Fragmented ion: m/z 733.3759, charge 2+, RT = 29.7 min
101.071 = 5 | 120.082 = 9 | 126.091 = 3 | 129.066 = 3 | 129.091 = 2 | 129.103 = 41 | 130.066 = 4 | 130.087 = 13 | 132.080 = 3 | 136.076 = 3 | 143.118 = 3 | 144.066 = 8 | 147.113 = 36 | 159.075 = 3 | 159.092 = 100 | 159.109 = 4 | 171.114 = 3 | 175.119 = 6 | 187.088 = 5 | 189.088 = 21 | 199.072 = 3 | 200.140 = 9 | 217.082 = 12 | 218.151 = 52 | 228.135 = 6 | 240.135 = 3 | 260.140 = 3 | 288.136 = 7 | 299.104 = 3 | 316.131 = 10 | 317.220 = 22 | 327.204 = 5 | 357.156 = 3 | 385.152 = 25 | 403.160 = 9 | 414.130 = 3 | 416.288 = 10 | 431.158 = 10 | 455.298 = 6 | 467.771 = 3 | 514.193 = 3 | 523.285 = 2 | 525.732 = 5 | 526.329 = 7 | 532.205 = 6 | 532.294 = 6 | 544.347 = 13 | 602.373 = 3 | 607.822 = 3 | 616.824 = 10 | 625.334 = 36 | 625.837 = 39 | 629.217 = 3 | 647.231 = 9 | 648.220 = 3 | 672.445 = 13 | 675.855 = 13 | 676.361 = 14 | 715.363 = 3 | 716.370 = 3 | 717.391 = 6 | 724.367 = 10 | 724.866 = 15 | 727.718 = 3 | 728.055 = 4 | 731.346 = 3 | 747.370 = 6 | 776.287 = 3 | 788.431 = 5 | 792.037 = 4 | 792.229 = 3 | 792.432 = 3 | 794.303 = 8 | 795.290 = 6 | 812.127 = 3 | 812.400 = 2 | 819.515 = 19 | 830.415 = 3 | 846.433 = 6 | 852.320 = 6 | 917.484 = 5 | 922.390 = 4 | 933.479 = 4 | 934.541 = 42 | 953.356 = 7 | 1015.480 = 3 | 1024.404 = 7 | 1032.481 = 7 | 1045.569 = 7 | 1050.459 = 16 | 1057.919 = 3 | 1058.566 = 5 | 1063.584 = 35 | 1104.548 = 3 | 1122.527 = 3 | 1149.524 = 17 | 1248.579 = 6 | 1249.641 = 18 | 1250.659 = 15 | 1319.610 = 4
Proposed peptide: DTWEDFKQVVAK
How sure: 0.99
Molecular formula: C67H100N16O21; Calculated mass: 1464.7249 Da; Mass error: +8.4 ppm; Backbone bonds with an ion: 11 of 11; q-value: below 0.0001; Precursor neutral mass: 1464.737 Da; Order taken from the database: none
Assignments:
147.113 → y1+
218.151 → y2+
317.220 → y3+
416.288 → y4+
544.347 → y5+
672.445 → y6+
819.515 → y7+
934.541 → y8+
467.771 → y8++
1063.584 → y9+
532.294 → y9++
1249.641 → y10+
625.334 → y10++
675.855 → y11++
217.082 → b2+
403.160 → b3+
532.205 → b4+
647.231 → b5+
794.303 → b6+
922.390 → b7+
1050.459 → b8+
525.732 → b8++
1149.524 → b9+
1248.579 → b10+
1319.610 → b11+
129.103 → y1-H2O+
130.087 → y1-NH3+
200.140 → y2-H2O+
1045.569 → y9-H2O+
523.285 → y9-H2O++
616.824 → y10-NH3++
199.072 → b2-H2O+
385.152 → b3-H2O+
514.193 → b4-H2O+
629.217 → b5-H2O+
776.287 → b6-H2O+
189.088 → a2+
724.367 → precursor-H2O++
724.866 → precursor-NH3++
143.118 → int(VA-CO)
171.114 → int(VA)
228.135 → int(QV)
260.140 → int(TW-CO)
288.136 → int(TW)
316.131 → int(WE)
327.204 → int(QVV)
431.158 → int(WED)
455.298 → int(KQVV)
101.071 → Q immonium
120.082 → F immonium
159.092 → W immonium
625.837 → y10++ iso1
676.361 → y11++ iso1

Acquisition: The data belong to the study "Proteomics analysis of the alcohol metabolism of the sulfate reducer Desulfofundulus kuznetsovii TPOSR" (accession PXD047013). The material is from Desulfofundulus sp. TPOSR. Sample conditions: strain: TPOSR (DSM 110707); genome: GCF_011393055.1; material: cells; treatment: lactate (20 mM) as electron donor; time: mid-exponential phase. The proteins underwent trypsin digestion. Acquired on Orbitrap Exploris 480 with HCD.